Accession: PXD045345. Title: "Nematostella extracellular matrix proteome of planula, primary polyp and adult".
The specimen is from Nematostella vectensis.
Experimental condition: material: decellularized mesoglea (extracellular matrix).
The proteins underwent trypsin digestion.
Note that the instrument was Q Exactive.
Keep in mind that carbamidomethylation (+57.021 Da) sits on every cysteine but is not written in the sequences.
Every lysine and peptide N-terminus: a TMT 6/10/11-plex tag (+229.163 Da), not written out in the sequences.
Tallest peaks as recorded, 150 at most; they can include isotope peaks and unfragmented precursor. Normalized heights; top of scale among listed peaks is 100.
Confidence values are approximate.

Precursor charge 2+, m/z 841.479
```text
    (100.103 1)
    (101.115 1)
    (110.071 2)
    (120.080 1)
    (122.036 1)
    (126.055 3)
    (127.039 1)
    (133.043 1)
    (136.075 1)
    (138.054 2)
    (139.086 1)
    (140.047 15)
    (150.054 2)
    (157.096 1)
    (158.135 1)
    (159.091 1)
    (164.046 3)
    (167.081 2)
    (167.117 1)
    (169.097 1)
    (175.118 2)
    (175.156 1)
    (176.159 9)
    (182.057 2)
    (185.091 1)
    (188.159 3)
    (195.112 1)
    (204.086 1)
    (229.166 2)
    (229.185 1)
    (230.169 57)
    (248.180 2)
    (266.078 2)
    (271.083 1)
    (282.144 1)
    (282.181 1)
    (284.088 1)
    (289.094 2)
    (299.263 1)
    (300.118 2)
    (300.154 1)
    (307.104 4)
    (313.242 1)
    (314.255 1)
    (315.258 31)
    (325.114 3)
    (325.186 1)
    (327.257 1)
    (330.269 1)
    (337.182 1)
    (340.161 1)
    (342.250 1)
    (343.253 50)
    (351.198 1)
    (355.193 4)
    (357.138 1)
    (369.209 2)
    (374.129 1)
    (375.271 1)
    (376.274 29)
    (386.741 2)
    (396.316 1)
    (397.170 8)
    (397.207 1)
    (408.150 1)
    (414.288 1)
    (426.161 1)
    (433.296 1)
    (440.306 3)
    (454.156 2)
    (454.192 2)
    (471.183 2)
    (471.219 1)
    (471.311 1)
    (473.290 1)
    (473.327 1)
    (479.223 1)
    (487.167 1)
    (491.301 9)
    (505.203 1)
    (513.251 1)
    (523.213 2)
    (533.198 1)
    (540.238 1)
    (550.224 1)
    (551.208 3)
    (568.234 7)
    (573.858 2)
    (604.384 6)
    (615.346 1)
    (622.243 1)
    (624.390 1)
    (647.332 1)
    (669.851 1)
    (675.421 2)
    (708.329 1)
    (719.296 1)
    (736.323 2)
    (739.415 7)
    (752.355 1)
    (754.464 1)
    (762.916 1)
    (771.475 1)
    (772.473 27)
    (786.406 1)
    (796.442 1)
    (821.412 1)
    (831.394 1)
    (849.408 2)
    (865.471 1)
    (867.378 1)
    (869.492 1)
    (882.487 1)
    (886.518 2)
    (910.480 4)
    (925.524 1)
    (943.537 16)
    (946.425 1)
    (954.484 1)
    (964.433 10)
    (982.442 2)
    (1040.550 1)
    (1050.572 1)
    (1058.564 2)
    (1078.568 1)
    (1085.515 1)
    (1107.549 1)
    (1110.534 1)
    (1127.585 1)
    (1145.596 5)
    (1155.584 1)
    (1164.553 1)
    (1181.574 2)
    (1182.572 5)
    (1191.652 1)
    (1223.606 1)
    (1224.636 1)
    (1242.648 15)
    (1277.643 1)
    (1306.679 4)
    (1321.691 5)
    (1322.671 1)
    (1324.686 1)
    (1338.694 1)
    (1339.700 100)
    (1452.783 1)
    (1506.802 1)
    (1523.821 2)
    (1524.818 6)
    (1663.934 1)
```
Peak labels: y1 +K (376.274), y2 +D (491.301), y3 +L (604.384), y4 +A (675.421), y5 +P (772.473), y6 +N (886.518), y7 +G (943.537), y8 +D (1058.564), y9 +S (1145.596), y10 +P (1242.648), y11 +P (1339.700), b1 +L (343.253), b2 +P (440.306), b4 +PS (624.390), b5 +D (739.415), b6 +G (796.442), b7 +N (910.480), b9 +PA (1078.568), b10 +L (1191.652), b11 +D (1306.679), y2-H2O (473.290), y5-H2O (754.464), y6-NH3 (869.492), y7-H2O (925.524), y8-H2O (1040.550), y9-H2O (1127.585), y10-H2O (1224.636), y11-H2O (1321.691), y11-NH3 (1322.671), a1 (315.258), a7 (882.487), a9 (1050.572), int PS-CO (157.096), int PS-H2O (167.081), int PP-CO (167.117), int PA (169.097), int PS (185.091), int PP (195.112), int PPS (282.144), int PAL (282.181), int PSD (300.118), int ALD (300.154), int GNPA (340.161), int PSDG (357.138), int SDGN (374.129), int PPSD (397.170), int PALD (397.207), int PPSDG (454.192), int PSDGN (471.183), int PPSDGN (568.234), intact tag (230.169)
ID: LPPSDGNPALDK
P(correct): 0.99
Alternative assignments: none
Modified residues: only the fixed ones
Formula: C69[13C]8H126N16[15N]2O23
Monoisotopic mass: 1680.9452 Da
Explained intensity: 73%
Backbone bonds with an ion: 11 of 11
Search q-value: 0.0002
Neutral mass: 1680.943 Da